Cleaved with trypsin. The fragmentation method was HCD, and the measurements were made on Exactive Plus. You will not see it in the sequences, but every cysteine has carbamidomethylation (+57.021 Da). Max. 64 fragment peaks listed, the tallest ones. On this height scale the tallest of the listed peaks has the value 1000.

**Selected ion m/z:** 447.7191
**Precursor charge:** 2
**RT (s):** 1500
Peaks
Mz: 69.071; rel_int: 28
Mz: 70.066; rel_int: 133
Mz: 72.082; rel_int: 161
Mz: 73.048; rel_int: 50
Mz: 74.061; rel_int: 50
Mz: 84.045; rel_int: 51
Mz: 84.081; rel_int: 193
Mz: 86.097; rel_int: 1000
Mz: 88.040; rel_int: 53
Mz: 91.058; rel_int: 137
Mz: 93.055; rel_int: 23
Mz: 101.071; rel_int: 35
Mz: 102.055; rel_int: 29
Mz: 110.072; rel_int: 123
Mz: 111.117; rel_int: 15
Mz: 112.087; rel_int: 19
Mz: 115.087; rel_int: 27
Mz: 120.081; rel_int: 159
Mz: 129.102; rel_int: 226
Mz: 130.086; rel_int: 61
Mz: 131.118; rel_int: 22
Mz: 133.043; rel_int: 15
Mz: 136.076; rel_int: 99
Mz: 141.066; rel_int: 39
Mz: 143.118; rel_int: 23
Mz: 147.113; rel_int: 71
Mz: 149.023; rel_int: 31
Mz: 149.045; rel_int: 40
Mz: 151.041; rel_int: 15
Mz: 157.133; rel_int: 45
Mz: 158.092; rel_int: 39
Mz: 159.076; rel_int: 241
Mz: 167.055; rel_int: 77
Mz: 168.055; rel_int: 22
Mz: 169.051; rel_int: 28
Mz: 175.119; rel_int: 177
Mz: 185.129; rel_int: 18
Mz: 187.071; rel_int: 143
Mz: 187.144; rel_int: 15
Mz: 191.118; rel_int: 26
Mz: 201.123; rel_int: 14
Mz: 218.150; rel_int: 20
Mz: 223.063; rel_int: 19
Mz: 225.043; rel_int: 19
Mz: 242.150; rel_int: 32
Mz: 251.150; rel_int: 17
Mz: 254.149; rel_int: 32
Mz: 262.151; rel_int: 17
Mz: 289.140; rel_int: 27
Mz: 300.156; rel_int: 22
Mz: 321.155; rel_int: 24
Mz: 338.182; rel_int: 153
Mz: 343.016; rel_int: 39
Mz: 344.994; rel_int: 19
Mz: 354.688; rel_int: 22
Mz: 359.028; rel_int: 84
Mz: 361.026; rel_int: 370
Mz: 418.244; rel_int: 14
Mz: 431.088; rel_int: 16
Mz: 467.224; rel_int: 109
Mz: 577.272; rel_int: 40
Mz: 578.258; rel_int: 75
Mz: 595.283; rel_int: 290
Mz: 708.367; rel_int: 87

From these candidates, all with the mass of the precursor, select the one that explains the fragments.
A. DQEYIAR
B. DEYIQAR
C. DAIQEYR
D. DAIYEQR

Best fit: C

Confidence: secure
Fragment annotation:
- 175.119: y1
- 338.182: y2
- 467.224: y3
- 595.283: y4
- 708.367: y5
- 354.688: y5++
- 187.071: b2
- 300.156: b3
- 158.092: y1-NH3
- 321.155: y2-NH3
- 577.272: y4-H2O
- 578.258: y4-NH3
- 289.140: y4-H2O++
- 88.040: a1
- 159.076: a2
- 157.133: int. AI-CO
- 185.129: int. AI
- 242.150: int. IQ
- 84.045: imm(E-H2O)
- 86.097: imm(L/I)
- 101.071: imm(Q)
- 102.055: imm(E)
- 112.087: imm(R-NH3)
- 136.076: imm(Y)